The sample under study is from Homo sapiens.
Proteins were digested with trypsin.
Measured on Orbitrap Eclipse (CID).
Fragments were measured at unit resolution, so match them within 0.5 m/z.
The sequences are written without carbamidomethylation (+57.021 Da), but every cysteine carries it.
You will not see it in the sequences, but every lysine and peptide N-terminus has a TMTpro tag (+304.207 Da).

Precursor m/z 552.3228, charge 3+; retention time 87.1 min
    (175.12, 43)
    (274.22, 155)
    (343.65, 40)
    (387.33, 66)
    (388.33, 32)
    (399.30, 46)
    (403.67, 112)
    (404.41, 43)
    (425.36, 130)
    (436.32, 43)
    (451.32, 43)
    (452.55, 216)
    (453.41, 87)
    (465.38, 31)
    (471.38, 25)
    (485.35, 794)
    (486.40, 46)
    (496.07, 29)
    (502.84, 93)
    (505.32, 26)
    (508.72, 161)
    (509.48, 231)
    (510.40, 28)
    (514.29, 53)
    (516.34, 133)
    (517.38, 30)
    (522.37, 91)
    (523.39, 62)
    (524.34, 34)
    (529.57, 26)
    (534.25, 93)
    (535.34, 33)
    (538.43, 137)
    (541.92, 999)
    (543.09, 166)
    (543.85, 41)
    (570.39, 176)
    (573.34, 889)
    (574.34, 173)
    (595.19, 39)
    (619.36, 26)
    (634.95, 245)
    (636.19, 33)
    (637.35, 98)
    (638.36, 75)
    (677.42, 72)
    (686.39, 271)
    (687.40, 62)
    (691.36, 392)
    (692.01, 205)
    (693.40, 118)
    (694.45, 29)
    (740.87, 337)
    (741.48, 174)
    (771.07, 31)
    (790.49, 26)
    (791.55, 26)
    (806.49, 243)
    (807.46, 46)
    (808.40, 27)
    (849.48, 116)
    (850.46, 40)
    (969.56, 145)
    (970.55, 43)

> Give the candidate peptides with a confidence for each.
{"MISGLYLGELVR": "99%"}

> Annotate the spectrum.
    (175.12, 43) [y1]
    (274.22, 155) [y2]
    (343.65, 40) [y6(2+)]
    (387.33, 66) [y3]
    (388.33, 32) [unknown]
    (399.30, 46) [unknown]
    (403.67, 112) [unknown]
    (404.41, 43) [unknown]
    (425.36, 130) [y7(2+)]
    (436.32, 43) [b1]
    (451.32, 43) [unknown]
    (452.55, 216) [unknown]
    (453.41, 87) [unknown]
    (465.38, 31) [unknown]
    (471.38, 25) [unknown]
    (485.35, 794) [b6(2+)]
    (486.40, 46) [unknown]
    (496.07, 29) [unknown]
    (502.84, 93) [unknown]
    (505.32, 26) [unknown]
    (508.72, 161) [unknown]
    (509.48, 231) [unknown]
    (510.40, 28) [unknown]
    (514.29, 53) [unknown]
    (516.34, 133) [y4]
    (517.38, 30) [y4 isotope]
    (522.37, 91) [unknown]
    (523.39, 62) [unknown]
    (524.34, 34) [unknown]
    (529.57, 26) [unknown]
    (534.25, 93) [unknown]
    (535.34, 33) [unknown]
    (538.43, 137) [unknown]
    (541.92, 999) [b7(2+)]
    (543.09, 166) [unknown]
    (543.85, 41) [unknown]
    (570.39, 176) [b8(2+)]
    (573.34, 889) [y5]
    (574.34, 173) [y5 isotope]
    (595.19, 39) [unknown]
    (619.36, 26) [unknown]
    (634.95, 245) [b9(2+)]
    (636.19, 33) [unknown]
    (637.35, 98) [unknown]
    (638.36, 75) [unknown]
    (677.42, 72) [unknown]
    (686.39, 271) [y6]
    (687.40, 62) [y6 isotope]
    (691.36, 392) [b10(2+)]
    (692.01, 205) [unknown]
    (693.40, 118) [b4]
    (694.45, 29) [b4 isotope]
    (740.87, 337) [b11(2+)]
    (741.48, 174) [unknown]
    (771.07, 31) [unknown]
    (790.49, 26) [unknown]
    (791.55, 26) [unknown]
    (806.49, 243) [b5]
    (807.46, 46) [b5 isotope]
    (808.40, 27) [unknown]
    (849.48, 116) [y7]
    (850.46, 40) [y7 isotope]
    (969.56, 145) [b6]
    (970.55, 43) [b6 isotope]